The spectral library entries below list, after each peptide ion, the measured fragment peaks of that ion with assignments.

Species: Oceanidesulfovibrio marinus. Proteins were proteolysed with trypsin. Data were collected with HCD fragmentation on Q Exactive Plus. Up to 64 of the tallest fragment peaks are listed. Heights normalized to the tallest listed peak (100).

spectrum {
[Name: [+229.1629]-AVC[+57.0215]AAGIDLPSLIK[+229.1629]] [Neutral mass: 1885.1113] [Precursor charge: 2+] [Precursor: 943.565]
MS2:
376.275 [100.0] [y1] | 786.527 [78.9] [y5] | 987.512 [76.7] [b8] | 899.612 [63.4] [y6] | 230.170 [58.8] [cleaved tag] |
400.275 [58.7] [b2] | 301.206 [56.7] [b1] | 1100.595 [40.1] [b9] | 702.380 [39.4] [b5] | 631.343 [34.6] [b4] |
489.359 [30.1] [y2] | 560.306 [30.1] [b3] | 872.485 [28.3] [b7] | 1014.638 [27.0] [y7] | 759.402 [25.5] [b6] |
1184.743 [22.4] [y9] | 104.893 [17.3] | 1728.992 [17.1] | 104.838 [17.0] | 1255.781 [16.7] [y10] |
934.557 [16.0] [precursor-H2O(2+)] | 372.280 [14.2] [a2] | 273.212 [13.9] [a1] | 1486.848 [13.0] [y12] | 1732.004 [12.3] |
104.898 [10.6] | 602.442 [10.5] [y3] | 104.842 [10.3] | 1510.848 [9.9] [b13] | 1326.816 [9.0] [y11] |
104.949 [8.8] | 1727.996 [8.7] | 603.349 [7.4] [a4] | 1397.764 [6.1] [b12] | 1585.920 [5.8] [y13] |
689.474 [5.7] [y4] | 104.953 [5.7] | 532.310 [5.6] [a3] | 176.159 [5.5] | 1127.720 [5.5] [y8] |
844.488 [5.2] [a7] | 235.883 [4.9] | 236.008 [4.8] | 674.385 [4.8] [a5] | 1284.678 [4.6] [b11] |
1656.958 [4.3] | 236.023 [4.2] | 280.165 [4.1] [int(LPS-H2O)] | 540.336 [3.9] | 298.175 [3.7] [int(LPS)] |
235.898 [3.5] | 436.746 [3.4] | 173.149 [2.9] | 375.273 [2.9] | 898.056 [2.8] |
301.668 [2.8] | 865.000 [2.7] | 550.802 [2.6] | 185.092 [2.5] [int(PS)] | 494.259 [2.4] |
167.081 [2.4] [int(PS-H2O)] | 175.156 [2.4] | 236.134 [2.3] | 136.075 [2.3]
}
Assignment confidence: almost certain

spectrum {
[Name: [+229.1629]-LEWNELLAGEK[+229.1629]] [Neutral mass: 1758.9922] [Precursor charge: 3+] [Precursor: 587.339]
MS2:
562.339 [100.0] [y3] | 901.461 [90.2] [b5] | 633.376 [81.9] [y4] | 376.275 [43.3] [y1] | 1014.545 [35.7] [b6] |
746.460 [25.1] [y5] | 772.418 [24.4] [b4] | 451.234 [22.8] | 505.318 [21.9] [y2] | 472.296 [20.6] [b2] |
102.055 [18.2] [Imm-E] | 230.170 [13.8] [cleaved tag] | 658.375 [12.7] [b3] | 442.721 [9.5] | 386.712 [8.7] |
244.093 [8.2] [int(NE)] | 157.133 [6.7] [int(LA-CO)] | 873.464 [6.7] [a5] | 185.128 [6.1] [int(LA)] | 244.157 [5.4] [y2-H2O(2+)] |
343.254 [4.5] [b1] | 159.091 [3.8] [Imm-W] | 755.382 [3.6] | 226.082 [3.6] [int(NE-H2O)] | 986.545 [3.4] [a6] |
301.128 [3.3] [int(WN)] | 227.175 [3.1] [int(LL)] | 643.360 [3.0] | 199.180 [2.9] [int(LL-CO)] | 544.329 [2.8] [y3-H2O] |
187.071 [2.7] [int(GE)] | 1127.630 [2.6] [b7] | 561.336 [2.6] | 507.775 [2.5] | 100.164 [2.5] |
329.691 [2.5] | 900.458 [2.4] | 859.545 [2.3] [y6] | 615.363 [2.2] [y4-H2O] | 632.373 [2.2] |
257.149 [2.1] | 317.191 [2.1] [y4(2+)] | 301.662 [2.1] | 487.307 [2.0] [y2-H2O] | 364.201 [2.0] |
562.376 [1.9] | 997.521 [1.9] [b6-NH3] | 433.716 [1.9] | 284.102 [1.8] | 216.097 [1.8] [int(NE-CO)] |
100.160 [1.7] | 197.128 [1.6] | 242.149 [1.6] [int(LAG)] | 355.687 [1.6] | 476.259 [1.6] |
320.686 [1.4] | 258.108 [1.4] [int(AGE)] | 485.264 [1.4] | 442.228 [1.4] | 313.243 [1.4] |
315.258 [1.4] [a1] | 437.238 [1.4] | 772.496 [1.4] | 829.469 [1.4]
}
Assignment confidence: almost certain

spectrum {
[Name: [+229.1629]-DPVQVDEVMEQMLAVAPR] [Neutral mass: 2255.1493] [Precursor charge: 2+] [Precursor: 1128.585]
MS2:
345.197 [100.0] [b1] | 1911.965 [18.5] [y17] | 343.208 [18.1] [y3] | 669.376 [17.4] [b4] | 883.472 [16.5] [b6] |
230.170 [16.2] [cleaved tag] | 541.318 [14.5] [b3] | 272.171 [12.1] [y2] | 513.318 [11.9] [y5] | 1373.689 [11.8] [y12] |
1488.717 [10.6] [y13] | 768.445 [10.6] [b5] | 1120.075 [9.1] [precursor-NH3(2+)] | 273.212 [8.6] | 125.450 [8.1] |
885.496 [7.3] [y8] | 1111.585 [7.3] [b8] | 255.145 [7.1] [y2-NH3] | 1145.579 [7.1] [y10] | 1587.785 [6.9] [y14] |
1012.514 [6.8] [b7] | 125.395 [6.8] | 1119.578 [5.2] [precursor-H2O(2+)] | 1244.649 [5.2] [y11] | 125.456 [4.9] |
556.295 [4.8] | 325.186 [4.6] [int(PVQ)] | 125.401 [4.3] | 125.506 [4.2] | 1715.841 [4.2] [y15] |
1014.538 [4.1] [y9] | 815.885 [4.0] | 442.277 [4.0] [y4] | 626.398 [3.7] [y6] | 442.249 [3.5] [b2] |
175.119 [3.5] [y1] | 1371.668 [3.4] [b10] | 2099.031 [3.1] | 1242.622 [3.1] [b9] | 326.181 [3.1] [y3-NH3] |
686.336 [3.0] | 621.815 [2.8] | 757.440 [2.7] [y7] | 641.382 [2.6] [a4] | 248.180 [2.6] |
125.512 [2.5] | 282.261 [2.4] | 389.148 [2.4] [int(MEQ)] | 740.449 [2.3] [a5] | 1814.901 [2.2] [b14] |
282.136 [2.1] | 169.133 [2.1] [int(PV-CO)] | 1499.726 [2.0] [b11] | 1914.947 [1.9] | 282.281 [1.9] |
344.190 [1.8] | 2098.032 [1.8] | 176.160 [1.6] | 539.282 [1.5] [int(PVQVD)] | 197.128 [1.5] [int(PV)] |
2027.008 [1.5] | 282.156 [1.5] | 1698.818 [1.5] [y15-NH3] | 1743.855 [1.5] [b13]
}
Assignment confidence: almost certain

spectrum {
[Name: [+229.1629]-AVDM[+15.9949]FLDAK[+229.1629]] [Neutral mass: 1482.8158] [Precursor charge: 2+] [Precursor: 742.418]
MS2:
685.408 [100.0] | 798.492 [50.2] | 376.275 [37.3] [y1] | 710.415 [27.7] [precursor-CH4SO(2+)] | 459.239 [26.2] |
230.170 [16.9] [cleaved tag] | 572.323 [11.4] | 709.900 [9.5] | 588.354 [6.5] | 447.312 [5.9] [y2] |
1024.660 [5.1] | 657.413 [4.3] [y4-H2O] | 1107.624 [4.3] | 515.302 [4.2] [b3] | 770.497 [3.8] |
1325.772 [3.3] | 491.301 [2.6] | 301.207 [2.0] [b1] | 732.944 [1.8] | 287.191 [1.7] |
176.160 [1.7] | 1324.760 [1.6] | 362.222 [1.6] | 136.076 [1.6] | 527.281 [1.5] |
175.119 [1.5] | 684.411 [1.4] | 248.180 [1.4] | 344.212 [1.4] | 911.572 [1.4] |
667.396 [1.3] | 973.518 [1.3] [b7-CH4SO] | 301.673 [1.3] | 400.275 [1.3] [b2] | 110.072 [1.2] |
120.081 [1.2] [Imm-F] | 616.348 [1.2] | 905.530 [1.1] [y6-CH4SO] | 343.207 [1.1] | 387.256 [1.1] |
185.492 [1.0] | 185.482 [1.0]
}
Assignment confidence: almost certain

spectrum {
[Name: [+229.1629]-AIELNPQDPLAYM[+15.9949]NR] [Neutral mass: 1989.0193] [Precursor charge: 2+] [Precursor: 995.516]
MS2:
963.518 [100.0] [precursor-CH4SO(2+)] | 816.436 [42.7] [y7-CH4SO] | 1110.599 [40.8] [b8] | 880.434 [36.7] [y7] | 770.460 [32.3] [b5] |
543.333 [23.7] [b3] | 136.076 [19.0] [Imm-Y] | 656.417 [18.7] [b4] | 230.170 [15.2] [cleaved tag] | 414.291 [14.6] [b2] |
301.206 [14.3] [b1] | 1156.573 [10.6] [y10-CH4SO] | 931.516 [9.6] | 1220.570 [8.0] [y10] | 955.008 [7.1] |
987.009 [7.0] [precursor-NH3(2+)] | 963.022 [7.0] | 175.119 [6.7] [y1] | 1120.572 [5.4] | 525.271 [4.9] |
742.465 [4.6] [a5] | 273.212 [4.5] [a1] | 182.081 [4.4] | 343.254 [4.4] | 1270.615 [4.4] [y11-CH4SO] |
386.296 [4.3] [a2] | 515.339 [3.8] [a3] | 1049.538 [3.7] | 896.421 [3.6] | 216.097 [3.5] |
292.128 [3.4] | 1119.574 [3.3] | 1334.618 [3.3] [y11] | 1340.660 [3.2] | 560.789 [3.2] |
524.774 [3.1] | 1284.642 [3.0] | 198.087 [3.0] | 248.180 [3.0] | 1383.706 [2.9] [y12-CH4SO] |
1447.693 [2.8] [y12] | 1048.538 [2.7] | 221.092 [2.7] | 1283.638 [2.7] | 1512.750 [2.7] [y13-CH4SO] |
986.519 [2.6] [precursor-H2O(2+)] | 107.055 [2.6] | 704.403 [2.6] | 703.400 [2.5] | 599.260 [2.5] [y4] |
107.110 [2.5] | 1093.576 [2.5] [b8-NH3] | 193.097 [2.4] | 376.275 [2.4] | 110.610 [2.3] |
914.424 [2.3] | 863.411 [2.3] [y7-NH3] | 905.416 [2.2] | 315.259 [2.1] | 1109.596 [2.1] |
560.289 [2.1] | 472.296 [2.0] | 341.145 [2.0] [int(PQD)] | 954.515 [2.0]
}
Assignment confidence: almost certain